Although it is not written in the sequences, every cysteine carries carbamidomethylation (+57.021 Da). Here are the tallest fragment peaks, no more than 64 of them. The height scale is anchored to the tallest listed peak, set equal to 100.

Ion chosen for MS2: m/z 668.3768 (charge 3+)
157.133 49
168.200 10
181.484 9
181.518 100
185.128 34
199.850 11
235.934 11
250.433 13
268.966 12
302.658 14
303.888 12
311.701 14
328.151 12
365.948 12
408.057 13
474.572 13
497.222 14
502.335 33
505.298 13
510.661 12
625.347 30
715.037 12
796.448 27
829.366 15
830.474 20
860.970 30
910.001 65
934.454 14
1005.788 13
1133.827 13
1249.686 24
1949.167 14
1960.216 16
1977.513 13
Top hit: AIVEDLIKQYDNVLTLR - fairly high, 90%
Modifications: none; Monoisotopic mass: 2002.1099 Da; Precursor mass error: -0.7 ppm; Explained intensity: 35%; Bond coverage: 4 of 16; From protein: NAD-dependent epimerase/dehydratase (EZY22, A2PZD2); Location: 148-164; Protein's organism: Chlamydomonas reinhardtii; Measured neutral mass: 2002.109 Da
Interpreted peaks:
157.133  a2
185.128  b2
502.335  y4
625.347  y10++
830.474  y7
910.001  y15++
1249.686  y10

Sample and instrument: Sample: Chlamydomonas reinhardtii. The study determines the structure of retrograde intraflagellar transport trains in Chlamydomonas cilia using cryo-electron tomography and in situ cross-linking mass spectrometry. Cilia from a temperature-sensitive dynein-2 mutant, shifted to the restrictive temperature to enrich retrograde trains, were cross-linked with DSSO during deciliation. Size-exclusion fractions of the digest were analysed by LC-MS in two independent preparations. Sample details: strain: CC-4422 (dhc1b-3, mt+); genotype: dhc1b-3 temperature-sensitive dynein-2 heavy chain mutant; material: cilia; treatment: 34 °C for 10 hours, in situ DSSO cross-linking; medium: Tris-acetate-phosphate (TAP); extract: DSSO cross-linked peptides, size exclusion chromatography fraction; fraction: SEC C4. The proteins underwent trypsin digestion. Mass spectrometer: Orbitrap Eclipse.